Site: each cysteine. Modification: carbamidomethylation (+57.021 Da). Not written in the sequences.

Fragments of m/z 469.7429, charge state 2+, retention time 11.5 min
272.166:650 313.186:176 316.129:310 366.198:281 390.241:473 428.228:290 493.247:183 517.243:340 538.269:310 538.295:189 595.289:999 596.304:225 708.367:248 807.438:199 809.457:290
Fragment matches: 538.27 y4; 595.29 y5; 708.37 y6; 807.44 y7
Rank 1: MVLGHEPR
Confidence: 99%
Error: -9.7 ppm | Bonds covered: 4 of 7 | Measured neutral mass: 937.471 Da | Peptide ends: one end was not made by the enzyme | Residues the ladder does not order: H5-R8

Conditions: Sample details: organism: Macaca fascicularis; material: sperm. The proteins underwent trypsin digestion. The peptides were measured on timsTOF Pro.